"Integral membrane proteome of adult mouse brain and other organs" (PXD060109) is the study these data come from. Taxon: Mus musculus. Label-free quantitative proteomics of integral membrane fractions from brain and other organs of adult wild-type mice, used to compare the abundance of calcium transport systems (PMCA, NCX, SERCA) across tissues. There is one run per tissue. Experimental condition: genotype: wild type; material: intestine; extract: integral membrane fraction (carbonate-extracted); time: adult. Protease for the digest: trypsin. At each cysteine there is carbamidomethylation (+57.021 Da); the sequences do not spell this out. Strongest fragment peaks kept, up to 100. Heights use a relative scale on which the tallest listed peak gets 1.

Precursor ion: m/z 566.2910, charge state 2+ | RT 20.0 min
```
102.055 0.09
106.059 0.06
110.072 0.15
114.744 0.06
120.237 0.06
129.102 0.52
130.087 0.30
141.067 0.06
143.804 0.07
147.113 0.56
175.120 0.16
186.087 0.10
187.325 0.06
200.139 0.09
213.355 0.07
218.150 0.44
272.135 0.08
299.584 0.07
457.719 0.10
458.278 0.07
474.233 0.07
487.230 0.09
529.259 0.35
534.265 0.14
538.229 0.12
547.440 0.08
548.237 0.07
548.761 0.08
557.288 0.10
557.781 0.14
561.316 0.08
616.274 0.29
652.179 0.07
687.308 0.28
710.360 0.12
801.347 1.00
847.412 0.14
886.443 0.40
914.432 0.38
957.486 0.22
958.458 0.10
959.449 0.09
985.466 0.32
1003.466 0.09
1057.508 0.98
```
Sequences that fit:
1) RDSQEANLAK [0.99]
Modified residues: none; Chemical formula: C45H78N16O18; Mass error: -0.5 ppm; Intensity explained: 60%; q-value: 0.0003; Protein's organism: Mus musculus; Measured neutral mass: 1130.567 Da
Fragment ions: 102.055: imm(E) | 129.102: y1-H2O | 130.087: y1-NH3 | 147.113: y1 | 186.087: int AN | 200.139: y2-H2O | 218.150: y2 | 272.135: b2 | 457.719: b8++ | 487.230: b4 | 557.288: precursor-H2O++ | 557.781: precursor-NH3++ | 616.274: b5 | 687.308: b6 | 801.347: b7 | 886.443: a8 | 914.432: b8 | 958.458: y9-NH3 | 985.466: b9